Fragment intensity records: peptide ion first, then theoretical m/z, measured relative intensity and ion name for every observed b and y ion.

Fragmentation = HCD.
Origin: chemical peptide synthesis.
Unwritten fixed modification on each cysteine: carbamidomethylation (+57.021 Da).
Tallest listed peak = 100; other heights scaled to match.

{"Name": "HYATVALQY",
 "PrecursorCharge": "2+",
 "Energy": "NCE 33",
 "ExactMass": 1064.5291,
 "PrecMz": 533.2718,
 "masses": [182.081,301.130,310.140,322.164,372.167,473.214,572.283,593.329,643.320,756.404,884.462],
 "heights": [25,19,8,7,8,11,32,2,100,19,4],
 "assignment": ["y1","b2","y2","b6++","b3","b4","b5","y5","b6","b7","b8"]}

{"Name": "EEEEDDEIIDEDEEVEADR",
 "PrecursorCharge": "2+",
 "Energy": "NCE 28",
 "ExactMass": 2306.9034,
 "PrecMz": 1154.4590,
 "masses": [175.119,259.092,361.183,388.135,490.226,589.294,747.232,847.379,876.274,962.406,989.358,1091.449,1206.476,1319.560,1432.644],
 "heights": [5,5,20,8,26,7,11,9,30,27,37,11,100,92,20],
 "assignment": ["y1","b2","y3","b3","y4","y5","b6","y7","b7","y8","b8","y9","y10","y11","y12"]}

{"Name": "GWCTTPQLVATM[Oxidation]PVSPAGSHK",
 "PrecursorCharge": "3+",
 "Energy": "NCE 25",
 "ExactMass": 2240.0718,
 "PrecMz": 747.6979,
 "masses": [244.108,404.139,440.238,513.755,564.279,596.315,599.798,606.234,649.332,683.347,705.874,818.430,868.954,879.468,919.477,999.493,1026.504,1127.551,1198.589,1297.657],
 "heights": [38,18,15,3,3,8,8,3,5,15,3,100,23,54,46,79,8,8,10,5],
 "assignment": ["b2","b3","y9++","y10++","y11++","y6","y12++","b5","y13++","y7","y14++","y16++","y17++","y9","y18++","y19++","y10","y11","y12","y13"]}

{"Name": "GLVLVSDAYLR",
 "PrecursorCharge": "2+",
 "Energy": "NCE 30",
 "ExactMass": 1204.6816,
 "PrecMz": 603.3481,
 "masses": [171.113,175.119,270.181,288.203,383.265,451.266,482.334,522.303,637.330,724.362,823.431,918.493,936.515,1035.583],
 "heights": [25,10,80,3,24,5,5,21,16,100,88,1,67,10],
 "assignment": ["b2","y1","b3","y2","b4","y3","b5","y4","y5","y6","y7","b9","y8","y9"]}

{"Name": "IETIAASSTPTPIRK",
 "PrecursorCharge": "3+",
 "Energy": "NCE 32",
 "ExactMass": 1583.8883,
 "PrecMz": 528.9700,
 "masses": [147.113,243.134,257.179,303.214,344.182,356.229,406.753,450.269,457.266,493.785,513.351,528.303,529.304,564.822,599.340,614.398,621.364,671.888,711.451,736.409,812.499,899.531,986.563,1057.600,1128.637],
 "heights": [6,59,5,4,22,22,6,3,1,11,39,18,45,40,3,9,12,36,100,15,16,17,23,15,23],
 "assignment": ["y1","b2","y4++","y2","b3","y6++","y7++","y8++","b4","y9++","y4","b5","y10++","y11++","b6","y5","y12++","y13++","y6","y14++","y7","y8","y9","y10","y11"]}

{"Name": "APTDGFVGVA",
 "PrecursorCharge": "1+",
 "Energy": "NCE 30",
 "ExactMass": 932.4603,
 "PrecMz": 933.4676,
 "masses": [169.097,385.172,442.193,589.262,688.330,745.352,844.420],
 "heights": [18,23,28,100,66,49,38],
 "assignment": ["b2","b4","b5","b6","b7","b8","b9"]}

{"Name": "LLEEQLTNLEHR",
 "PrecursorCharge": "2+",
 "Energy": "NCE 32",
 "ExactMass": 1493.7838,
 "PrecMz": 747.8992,
 "masses": [175.119,227.175,312.178,356.218,441.220,485.261,554.305,570.294,613.319,634.815,668.347,691.357,769.395,882.479,1010.538,1139.580,1268.623],
 "heights": [31,55,44,16,23,5,14,12,5,17,35,13,100,67,62,52,57],
 "assignment": ["y1","b2","y2","b3","y3","b4","y4","y9++","b5","y10++","y5","y11++","y6","y7","y8","y9","y10"]}

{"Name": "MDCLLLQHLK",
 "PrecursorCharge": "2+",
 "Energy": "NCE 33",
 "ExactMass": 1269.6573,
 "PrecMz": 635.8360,
 "masses": [147.113,247.075,260.197,376.245,397.256,407.105,432.787,512.802,520.189,525.314,570.316,633.273,638.398,746.358,751.482,864.567,874.416,1011.475,1024.597,1124.559,1139.624],
 "heights": [22,36,23,2,63,100,2,21,19,35,14,10,83,3,91,37,1,4,23,2,20],
 "assignment": ["y1","b2","y2","y6++","y3","b3","y7++","y8++","b4","y4","y9++","b5","y5","b6","y6","y7","b7","b8","y8","b9","y9"]}

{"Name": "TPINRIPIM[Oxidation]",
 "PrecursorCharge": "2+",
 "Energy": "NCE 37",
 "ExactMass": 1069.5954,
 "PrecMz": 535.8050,
 "masses": [166.053,199.108,279.137,291.672,312.192,348.214,376.190,396.740,426.235,453.282,485.281,489.274,582.336,645.375,695.420,759.418,872.502,905.557,969.555],
 "heights": [100,27,15,7,17,14,40,12,5,19,16,3,48,9,80,67,62,30,11],
 "assignment": ["y1","b2","y2","b5++","b3","b6++","y3","b7++","b4","b8++","y8++","y4","b5","y5","b6","y6","y7","b8","y8"]}

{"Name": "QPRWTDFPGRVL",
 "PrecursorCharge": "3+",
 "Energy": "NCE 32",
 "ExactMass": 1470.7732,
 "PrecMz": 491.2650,
 "masses": [132.102,271.176,344.711,444.293,541.346,623.838,669.347,672.365,688.414,784.374,803.441,931.442],
 "heights": [6,39,2,22,100,2,2,7,20,20,4,2],
 "assignment": ["y1","y5++","y6++","y4","y5","y10++","b5","y11++","y6","b6","y7","b7"]}

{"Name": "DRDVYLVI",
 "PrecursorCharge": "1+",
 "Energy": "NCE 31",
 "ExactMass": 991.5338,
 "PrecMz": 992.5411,
 "masses": [231.170,272.135,387.162,486.231,649.294,762.378,861.446,877.514],
 "heights": [8,12,25,6,12,28,35,100],
 "assignment": ["y2","b2","b3","b4","b5","b6","b7","y7"]}

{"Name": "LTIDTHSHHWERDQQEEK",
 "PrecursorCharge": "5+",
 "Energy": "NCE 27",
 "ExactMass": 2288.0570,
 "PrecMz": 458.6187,
 "masses": [147.113,215.139,276.155,453.227,462.213,466.725,531.247,536.910,582.596,616.279,624.286,654.621,661.315,692.316,692.816,761.345,804.861,873.391],
 "heights": [6,12,6,2,14,1,3,5,12,18,11,100,2,13,6,3,8,2],
 "assignment": ["y1","b2","y2","b8++","y10+++","y7++","y8++","y12+++","y13+++","y14+++","y9++","y15+++","y5","y16+++","y10++","y11++","y12++","y13++"]}

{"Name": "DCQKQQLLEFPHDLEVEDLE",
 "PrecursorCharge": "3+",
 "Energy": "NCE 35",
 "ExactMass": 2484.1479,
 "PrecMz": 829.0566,
 "masses": [148.060,261.145,276.065,376.171,394.671,404.123,451.213,505.214,507.755,532.218,572.277,660.277,694.337,788.336,820.380,876.922,901.420,941.444,977.476,990.978,1014.504,1055.499,1113.013,1143.546],
 "heights": [100,49,22,3,9,16,9,4,2,5,2,15,2,20,28,10,17,37,3,10,10,7,28,9],
 "assignment": ["y1","y2","b2","y3","b6++","b3","b7++","y4","b8++","b4","b9++","b5","b11++","b6","b13++","b14++","b7","b15++","y16++","b16++","b8","b17++","b18++","b9"]}

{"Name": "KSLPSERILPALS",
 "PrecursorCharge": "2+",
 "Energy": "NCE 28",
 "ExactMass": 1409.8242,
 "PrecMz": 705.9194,
 "masses": [216.134,219.134,329.218,387.224,456.269,500.308,512.811,513.303,541.814,561.338,596.856,598.356,642.346,653.398,769.493,798.447,898.536,911.531,985.568,1024.615,1082.620,1192.705,1195.704,1282.737],
 "heights": [8,12,26,38,1,3,13,4,2,10,54,4,1,73,3,2,2,4,8,45,100,11,14,25],
 "assignment": ["b2","y2","b3","y4","b8++","y5","b9++","b5","y10++","b10++","b11++","y11++","b6","b12++","y7","b7","y8","b8","y9","b9","y10","b11","y11","y12"]}